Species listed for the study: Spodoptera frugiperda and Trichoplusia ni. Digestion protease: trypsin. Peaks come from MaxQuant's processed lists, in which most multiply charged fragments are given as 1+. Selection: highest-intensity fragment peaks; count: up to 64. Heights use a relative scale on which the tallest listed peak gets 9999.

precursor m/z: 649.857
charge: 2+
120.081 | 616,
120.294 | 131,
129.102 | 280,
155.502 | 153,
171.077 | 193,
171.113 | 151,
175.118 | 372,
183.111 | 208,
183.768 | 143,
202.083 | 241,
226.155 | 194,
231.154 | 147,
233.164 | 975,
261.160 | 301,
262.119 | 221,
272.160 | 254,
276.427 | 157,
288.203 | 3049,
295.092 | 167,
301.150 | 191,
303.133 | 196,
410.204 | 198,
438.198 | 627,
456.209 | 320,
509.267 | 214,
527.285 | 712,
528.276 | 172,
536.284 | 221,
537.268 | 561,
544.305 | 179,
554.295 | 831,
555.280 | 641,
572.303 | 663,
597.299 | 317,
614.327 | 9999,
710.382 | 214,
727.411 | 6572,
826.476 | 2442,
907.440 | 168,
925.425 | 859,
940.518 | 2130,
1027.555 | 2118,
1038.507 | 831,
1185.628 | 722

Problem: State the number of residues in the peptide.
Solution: It has 12 residues.

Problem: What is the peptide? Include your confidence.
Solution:
* LGTSNVIPNDLR	99%

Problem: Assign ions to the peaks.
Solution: 614.33 [y5] | 727.41 [y6] | 288.20 [y2] | 826.48 [y7] | 940.52 [y8] | 1027.56 [y9] | 554.30 [b6-18] | 1185.63 [y11] | 572.30 [b6] | 555.28 [b6-17] | 175.12 [y1] | 456.21 [b5-17] | 597.30 [y5-17] | 272.16 [b3] | 202.08 [SN internal] | 710.38 [y6-17] | 303.13 [TSN internal] | 301.15 [SNV internal] | 171.11 [b2]

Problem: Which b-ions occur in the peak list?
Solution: b2, b3 and b6.

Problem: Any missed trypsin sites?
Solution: Zero missed sites.

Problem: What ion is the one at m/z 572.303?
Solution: m/z 572.303 is assigned as b6, that is, the first 6 residues (LGTSNV), charge 1+.